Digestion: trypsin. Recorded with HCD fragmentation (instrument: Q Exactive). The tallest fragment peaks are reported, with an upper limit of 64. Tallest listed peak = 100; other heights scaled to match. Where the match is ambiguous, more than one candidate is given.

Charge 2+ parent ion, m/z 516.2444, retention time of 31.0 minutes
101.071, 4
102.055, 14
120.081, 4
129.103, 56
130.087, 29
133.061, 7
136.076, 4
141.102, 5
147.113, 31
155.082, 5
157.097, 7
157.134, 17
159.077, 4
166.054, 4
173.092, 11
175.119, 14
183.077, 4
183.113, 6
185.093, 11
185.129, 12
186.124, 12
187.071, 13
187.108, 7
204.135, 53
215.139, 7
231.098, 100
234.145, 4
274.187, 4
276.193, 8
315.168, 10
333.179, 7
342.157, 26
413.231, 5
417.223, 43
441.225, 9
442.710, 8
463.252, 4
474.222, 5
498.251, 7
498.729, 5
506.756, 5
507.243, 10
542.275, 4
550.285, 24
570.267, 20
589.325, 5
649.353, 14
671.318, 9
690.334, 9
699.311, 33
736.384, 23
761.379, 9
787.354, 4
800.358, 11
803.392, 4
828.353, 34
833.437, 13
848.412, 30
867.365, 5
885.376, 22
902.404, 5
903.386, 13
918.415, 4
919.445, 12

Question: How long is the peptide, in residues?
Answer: 8 residues in total.

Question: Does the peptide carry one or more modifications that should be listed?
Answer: Yes, this peptide has carbamidomethylation on H2.

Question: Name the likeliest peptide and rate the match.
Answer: FH[Carbamidomethyl]VEEEGK - 0.85

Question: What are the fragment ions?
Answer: y1+ at 147.113, y2+ at 204.135, y3+ at 333.179, y6+ at 690.334, y7++ at 442.710, b2+ at 342.157, b3+ at 441.225, b4+ at 570.267, b5+ at 699.311, b6+ at 828.353, b7+ at 885.376, y1-H2O+ at 129.103, y1-NH3+ at 130.087, y2-H2O+ at 186.124, y2-NH3+ at 187.108, y3-H2O+ at 315.168, b7-H2O+ at 867.365, a3+ at 413.231, a4+ at 542.275, a5+ at 671.318, a6+ at 800.358, p-H2O++ at 507.243, imm. E at 102.055, imm. F at 120.081

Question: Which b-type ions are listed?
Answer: b2, b3, b4, b5, b6 and b7.

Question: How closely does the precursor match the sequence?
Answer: Against the calculated m/z of 516.2433, the error is +2.2 ppm.

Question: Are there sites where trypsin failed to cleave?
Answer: No, none.

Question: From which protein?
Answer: Phosphoglycerate kinase (PGK, P51903, Gallus gallus), residues 124 to 131 (shared; other genes: 16).